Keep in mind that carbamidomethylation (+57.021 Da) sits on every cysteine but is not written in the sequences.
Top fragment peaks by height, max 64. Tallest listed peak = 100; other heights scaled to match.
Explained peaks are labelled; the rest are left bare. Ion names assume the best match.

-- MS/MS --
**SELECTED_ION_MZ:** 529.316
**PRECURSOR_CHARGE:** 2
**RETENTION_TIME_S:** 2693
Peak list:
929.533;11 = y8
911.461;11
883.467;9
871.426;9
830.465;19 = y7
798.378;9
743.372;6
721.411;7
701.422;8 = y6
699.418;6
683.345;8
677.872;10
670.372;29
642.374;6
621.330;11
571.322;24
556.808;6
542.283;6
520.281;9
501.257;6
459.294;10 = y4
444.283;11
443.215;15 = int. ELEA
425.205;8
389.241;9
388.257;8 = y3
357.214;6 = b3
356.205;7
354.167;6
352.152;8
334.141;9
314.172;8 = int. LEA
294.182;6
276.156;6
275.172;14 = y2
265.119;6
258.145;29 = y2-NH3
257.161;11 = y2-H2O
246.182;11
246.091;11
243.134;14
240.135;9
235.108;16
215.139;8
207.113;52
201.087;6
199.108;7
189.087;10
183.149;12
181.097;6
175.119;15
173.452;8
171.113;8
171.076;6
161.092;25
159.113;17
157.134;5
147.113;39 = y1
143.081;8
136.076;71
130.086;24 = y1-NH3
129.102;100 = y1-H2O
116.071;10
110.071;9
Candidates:
1) KVELEAIQK [99%]
Modifications: none
Calculated mass: 1056.6179 Da
Share of listed intensity explained: 34%
Bond coverage: 7 of 8
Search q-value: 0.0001
Source protein: Uncharacterized protein (HMPREF0397_1474, D5RE39)
Measured neutral mass: 1056.617 Da
Order not fixed by the main ion series: L4-E5

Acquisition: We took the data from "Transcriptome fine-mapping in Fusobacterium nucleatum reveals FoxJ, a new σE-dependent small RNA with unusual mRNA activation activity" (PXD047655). Species: Fusobacterium nucleatum subsp. nucleatum ATCC 23726. Sample details: strain: ATCC 23726; material: cells; genome: NZ_CP028109.1. Protein digestion was performed with trypsin. For these measurements the instrument was Orbitrap Fusion and fragmentation was done by HCD.